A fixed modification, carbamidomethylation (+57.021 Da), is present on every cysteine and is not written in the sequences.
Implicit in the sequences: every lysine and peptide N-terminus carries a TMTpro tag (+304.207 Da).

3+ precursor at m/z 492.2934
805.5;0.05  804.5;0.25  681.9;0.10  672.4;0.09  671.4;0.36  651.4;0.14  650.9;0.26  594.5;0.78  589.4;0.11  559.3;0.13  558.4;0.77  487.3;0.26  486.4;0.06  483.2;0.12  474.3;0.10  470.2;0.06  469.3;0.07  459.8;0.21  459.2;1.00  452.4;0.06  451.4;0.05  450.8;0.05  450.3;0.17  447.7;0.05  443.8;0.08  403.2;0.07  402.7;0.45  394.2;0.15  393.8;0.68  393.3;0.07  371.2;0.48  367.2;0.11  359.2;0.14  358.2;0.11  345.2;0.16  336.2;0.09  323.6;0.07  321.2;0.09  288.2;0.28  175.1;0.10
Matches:
1. AGGVGSAIAQALR | confident
Formula: C57[13C]7H112N18[15N]2O19
Monoisotopic mass: 1473.8588 Da
Precursor mass error: -0.3 ppm
Intensity explained: 74%
Bond coverage: 8 of 12
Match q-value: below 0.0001
Protein match: 1-deoxy-D-xylulose-5-phosphate synthase (dxs, A0A291QIA1)
Protein's organism: Streptomyces formicae
Peak identities: 175.1 is y1, 288.2 is y2, 336.2 is y6 2+, 359.2 is y3, 367.2 is b6 2+, 393.8 is b7-H2O 2+, 402.7 is b7 2+, 443.8 is y9 2+, 450.3 is b8-H2O 2+, 459.2 is b8 2+, 469.3 is y4-H2O, 487.3 is y4, 558.4 is y5, 559.3 is y5 M+1, 589.4 is b4, 594.5 is b11 2+, 650.9 is b12 2+, 671.4 is y6, 672.4 is y6 M+1, 804.5 is b7, 805.5 is b7 M+1

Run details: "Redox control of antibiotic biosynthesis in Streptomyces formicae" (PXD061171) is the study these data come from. The material is from Streptomyces formicae. Conditions of this sample: material: whole-cell biomass; medium: SFM agar; time: 5 days growth. Proteins were digested with trypsin. Acquisition details: instrument Orbitrap Eclipse, fragmentation CID. Fragment m/z values are accurate only to about 0.5.